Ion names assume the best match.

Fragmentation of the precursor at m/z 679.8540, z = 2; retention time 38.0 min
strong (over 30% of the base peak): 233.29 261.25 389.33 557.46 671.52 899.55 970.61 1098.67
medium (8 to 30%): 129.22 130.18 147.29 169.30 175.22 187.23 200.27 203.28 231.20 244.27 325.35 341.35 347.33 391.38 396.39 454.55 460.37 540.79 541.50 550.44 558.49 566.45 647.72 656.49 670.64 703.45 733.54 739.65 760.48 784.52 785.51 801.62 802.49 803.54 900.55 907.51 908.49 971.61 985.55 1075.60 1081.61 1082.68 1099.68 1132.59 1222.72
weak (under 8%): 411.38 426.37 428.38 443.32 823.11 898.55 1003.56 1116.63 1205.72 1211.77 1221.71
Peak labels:
- y1, 147.29
- y3, 347.33
- y5, 557.46
- y6, 656.49
- y8, 899.55
- y9, 970.61
- y10, 1098.67
- y11, 1211.77
- b2, 261.25
- b3, 389.33
- b6, 703.45
- b7, 802.49
- y1-H2O, 129.22
- a2, 233.29
- b4 or y4, 460.37
- y7 or b7-H2O, 784.52
- y5 13C, 558.49
- b7 13C, 803.54
- y8 13C, 900.55
- y9 13C, 971.61
- y10 13C, 1099.68
Likeliest peptide: M[Oxidation]LQADQVPLAEK
Estimated confidence: confident
Lower-ranked matches: -
PTMs: oxidation on M1 | Precursor mass error: +1.7 ppm | Intensity explained: 53% | Bond coverage: 8 of 11 | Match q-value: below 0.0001 | Measured neutral mass: 1357.693 Da | Residues the ladder does not order: D5-Q6, P8-L9, A10-E11

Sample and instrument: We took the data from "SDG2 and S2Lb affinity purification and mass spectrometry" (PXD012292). The sample was sourced from Arabidopsis thaliana. The sample: material: seedlings; time: 10 days old. For digestion, trypsin was used. Analysis was carried out on Orbitrap Fusion. Fragment m/z values are accurate only to about 0.5.